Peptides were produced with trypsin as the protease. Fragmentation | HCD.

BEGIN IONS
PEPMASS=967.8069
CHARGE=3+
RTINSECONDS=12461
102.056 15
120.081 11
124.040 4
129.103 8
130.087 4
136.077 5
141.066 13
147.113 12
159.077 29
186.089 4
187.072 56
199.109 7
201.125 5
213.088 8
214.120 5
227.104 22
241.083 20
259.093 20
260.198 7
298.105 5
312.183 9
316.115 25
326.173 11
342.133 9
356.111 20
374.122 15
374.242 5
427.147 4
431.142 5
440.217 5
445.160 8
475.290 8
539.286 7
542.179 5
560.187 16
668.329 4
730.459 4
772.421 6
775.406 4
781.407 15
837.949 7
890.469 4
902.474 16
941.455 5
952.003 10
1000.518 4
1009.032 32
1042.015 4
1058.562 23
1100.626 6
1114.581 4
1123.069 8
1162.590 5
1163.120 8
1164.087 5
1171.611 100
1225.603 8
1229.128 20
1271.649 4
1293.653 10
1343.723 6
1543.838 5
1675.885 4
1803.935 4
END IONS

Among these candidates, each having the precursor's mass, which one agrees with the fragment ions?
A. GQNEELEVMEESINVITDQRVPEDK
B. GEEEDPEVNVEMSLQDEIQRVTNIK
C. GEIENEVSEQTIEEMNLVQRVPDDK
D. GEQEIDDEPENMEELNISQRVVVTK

B
Number of matched b and y ions: 2 for A, 22 for B, 2 for C and 2 for D.

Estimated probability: 0.99
Peak assignments:
| m/z | ion |
|---|---|
| 1171.611 | y20²⁺ |
| 187.072 | b2 |
| 1009.032 | y17²⁺ |
| 159.077 | a2 |
| 316.115 | b3 |
| 1058.562 | y18²⁺ |
| 227.104 | internal PE |
| 356.111 | internal EED-H2O |
| 259.093 | internal EE |
| 1229.128 | y21²⁺ |
| 241.083 | internal EE-H2O |
| 560.187 | b5 |
| 902.474 | y15²⁺ |
| 102.056 | imm. E |
| 374.122 | internal EED |
| 147.113 | y1 |
| 326.173 | internal PEV |
| 952.003 | y16²⁺ |
| 1293.653 | y22²⁺ |
| 342.133 | internal EDP |
| 1123.069 | y19²⁺ |
| 445.160 | b4 |
| 129.103 | y1-H2O |
| 213.088 | internal DP |
| 475.290 | y4 |
| 260.198 | y2 |
| 837.949 | y14²⁺ |
| 199.109 | internal PE-CO |
| 539.286 | internal PEVNV |
| 1343.723 | y11 |
| 772.421 | y13²⁺ |
| 201.125 | internal SL |
| 298.105 | b3-H2O |
| 440.217 | internal PEVN |
| 374.242 | y3 |
| 542.179 | b5-H2O |
| 214.120 | internal VN |
| 1543.838 | y13 |
| 1162.590 | y20-H2O²⁺ |
| 668.329 | internal PEVNVE |
| 130.087 | y1-NH3 |
| 730.459 | y6 |
| 1000.518 | y17-NH3²⁺ |
| 1114.581 | y19-NH3²⁺ |
| 427.147 | b4-H2O |
| 1803.935 | y15 |